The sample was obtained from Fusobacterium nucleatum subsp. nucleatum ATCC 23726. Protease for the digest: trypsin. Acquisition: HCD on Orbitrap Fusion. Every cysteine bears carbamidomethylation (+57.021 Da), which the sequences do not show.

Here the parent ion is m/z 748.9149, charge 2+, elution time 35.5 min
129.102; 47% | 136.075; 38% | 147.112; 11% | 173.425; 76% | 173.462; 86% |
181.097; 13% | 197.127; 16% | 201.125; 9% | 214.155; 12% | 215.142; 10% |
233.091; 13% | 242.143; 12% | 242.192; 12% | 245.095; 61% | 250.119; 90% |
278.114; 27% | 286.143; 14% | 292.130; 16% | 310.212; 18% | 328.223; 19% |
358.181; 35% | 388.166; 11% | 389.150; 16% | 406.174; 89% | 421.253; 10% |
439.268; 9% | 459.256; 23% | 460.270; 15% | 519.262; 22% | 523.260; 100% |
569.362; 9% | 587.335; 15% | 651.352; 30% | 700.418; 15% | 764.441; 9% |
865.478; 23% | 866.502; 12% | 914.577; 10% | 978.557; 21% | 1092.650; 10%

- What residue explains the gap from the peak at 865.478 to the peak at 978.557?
  Difference 113.079, in line with leucine or isoleucine (L/I) (residue mass 113.084).

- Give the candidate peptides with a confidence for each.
  NYQLLTLKPM[+15.9949]IF
Conf.: strong

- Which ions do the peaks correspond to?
  immonium Y at 136.08 | internal-PM[+15.9949] at 245.10 | a2 at 250.12 | b2 at 278.11 | internal-YQ at 292.13 | internal-LLT-H2O at 310.21 | internal-LLT at 328.22 | internal-PM[+15.9949]I at 358.18 | b3-H2O at 388.17 | b3-NH3 at 389.15 | b3 at 406.17 | b4 at 519.26 | y4 at 523.26 | y5 at 651.35 | y6 at 764.44 | y7 at 865.48 | y8-CH4SO at 914.58 | y8 at 978.56

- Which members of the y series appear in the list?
  y4, y5, y6, y7 and y8.

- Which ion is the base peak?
  The identity of the m/z 523.260 peak is y4: the last 4 residues (PMIF), charge 1+.

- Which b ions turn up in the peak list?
  b2, b3 and b4.